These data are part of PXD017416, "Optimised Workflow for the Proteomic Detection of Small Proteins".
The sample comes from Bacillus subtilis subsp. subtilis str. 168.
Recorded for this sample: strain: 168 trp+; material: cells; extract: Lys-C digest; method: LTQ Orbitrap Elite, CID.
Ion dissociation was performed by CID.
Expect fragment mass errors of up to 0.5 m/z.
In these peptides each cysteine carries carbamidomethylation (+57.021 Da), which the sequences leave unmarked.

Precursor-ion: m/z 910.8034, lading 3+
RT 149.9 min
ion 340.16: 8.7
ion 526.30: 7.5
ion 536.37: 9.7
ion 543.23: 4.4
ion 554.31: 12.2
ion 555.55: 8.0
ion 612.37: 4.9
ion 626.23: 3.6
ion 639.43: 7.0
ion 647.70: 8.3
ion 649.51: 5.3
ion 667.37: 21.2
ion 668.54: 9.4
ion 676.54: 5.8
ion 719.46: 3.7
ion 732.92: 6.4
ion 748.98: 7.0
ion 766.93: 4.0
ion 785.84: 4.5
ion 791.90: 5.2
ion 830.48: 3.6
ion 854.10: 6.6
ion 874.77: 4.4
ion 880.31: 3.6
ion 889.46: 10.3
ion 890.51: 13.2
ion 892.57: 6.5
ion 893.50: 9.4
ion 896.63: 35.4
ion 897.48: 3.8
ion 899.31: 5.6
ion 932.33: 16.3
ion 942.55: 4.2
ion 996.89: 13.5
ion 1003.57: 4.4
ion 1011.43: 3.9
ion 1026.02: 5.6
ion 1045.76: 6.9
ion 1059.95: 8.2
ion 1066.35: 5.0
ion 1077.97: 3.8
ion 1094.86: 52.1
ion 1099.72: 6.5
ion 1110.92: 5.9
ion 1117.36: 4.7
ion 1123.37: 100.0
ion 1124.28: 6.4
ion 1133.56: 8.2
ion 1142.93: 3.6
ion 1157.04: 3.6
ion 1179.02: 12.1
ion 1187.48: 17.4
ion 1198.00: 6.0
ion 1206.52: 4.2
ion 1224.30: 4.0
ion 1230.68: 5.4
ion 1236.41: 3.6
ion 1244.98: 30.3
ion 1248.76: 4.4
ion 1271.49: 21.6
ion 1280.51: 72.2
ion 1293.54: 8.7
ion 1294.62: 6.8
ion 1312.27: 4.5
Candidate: [Carbamyl]-QADQGPVEGEVILTPIQRWFFEK [moderate]
Fragment matches: 340.16 b_3-H2O, 543.23 b_5, 676.54 y_10^2+, 732.92 y_11^2+, 932.33 y_15^2+, 996.89 y_16^2+, 1094.86 y_18^2+, 1123.37 y_19^2+, 1187.48 y_20^2+, 1244.98 y_21^2+, 1271.49 y_22-H2O^2+ or y_22-NH3^2+, 1280.51 y_22^2+